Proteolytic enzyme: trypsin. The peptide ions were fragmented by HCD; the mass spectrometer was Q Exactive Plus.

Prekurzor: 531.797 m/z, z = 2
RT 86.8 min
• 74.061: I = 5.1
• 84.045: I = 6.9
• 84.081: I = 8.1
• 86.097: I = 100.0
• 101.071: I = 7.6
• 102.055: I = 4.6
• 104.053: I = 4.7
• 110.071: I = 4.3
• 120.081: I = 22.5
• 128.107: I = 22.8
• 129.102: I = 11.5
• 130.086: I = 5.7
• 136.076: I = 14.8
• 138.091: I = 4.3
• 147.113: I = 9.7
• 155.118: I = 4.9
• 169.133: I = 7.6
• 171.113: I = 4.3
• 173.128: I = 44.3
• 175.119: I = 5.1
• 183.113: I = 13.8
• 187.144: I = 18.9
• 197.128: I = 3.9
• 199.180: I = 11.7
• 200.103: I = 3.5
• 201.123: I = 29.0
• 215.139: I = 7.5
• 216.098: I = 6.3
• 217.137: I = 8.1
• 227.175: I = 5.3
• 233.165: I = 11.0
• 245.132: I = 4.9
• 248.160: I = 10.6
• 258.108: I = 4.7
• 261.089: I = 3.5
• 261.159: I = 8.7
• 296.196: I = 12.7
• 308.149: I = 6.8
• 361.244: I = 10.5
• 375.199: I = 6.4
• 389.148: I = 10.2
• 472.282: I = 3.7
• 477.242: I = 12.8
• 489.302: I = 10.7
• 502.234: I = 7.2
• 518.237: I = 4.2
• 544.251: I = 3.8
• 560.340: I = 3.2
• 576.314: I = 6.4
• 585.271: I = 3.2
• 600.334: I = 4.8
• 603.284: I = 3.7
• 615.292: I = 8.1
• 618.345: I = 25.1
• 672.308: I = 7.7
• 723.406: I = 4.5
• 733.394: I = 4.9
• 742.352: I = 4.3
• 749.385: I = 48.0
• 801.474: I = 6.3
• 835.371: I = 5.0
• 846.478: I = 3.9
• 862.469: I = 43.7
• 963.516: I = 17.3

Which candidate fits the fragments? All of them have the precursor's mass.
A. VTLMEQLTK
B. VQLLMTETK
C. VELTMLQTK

A
A count of matched b and y ions gives 10 for A, 3 for B and 4 for C.

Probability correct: 99%
Identified fragments:
74.061 Imm-T
84.045 Imm-E-H2O
84.081 Imm-K-NH3
86.097 Imm-L/I
101.071 Imm-Q
102.055 Imm-E
104.053 Imm-M
129.102 y1-H2O+
130.086 y1-NH3+
147.113 y1+
173.128 a2+
183.113 b2-H2O+
187.144 internal TL-CO
197.128 internal TL-H2O
201.123 b2+
215.139 internal TL
217.137 internal LM-CO
245.132 internal LM
248.160 y2+
258.108 internal EQ
261.089 internal ME
296.196 b3-H2O+
361.244 y3+
375.199 y6++
389.148 internal MEQ
489.302 y4+
502.234 internal LMEQ
600.334 y5-H2O+
618.345 y5+
749.385 y6+
862.469 y7+
963.516 y8+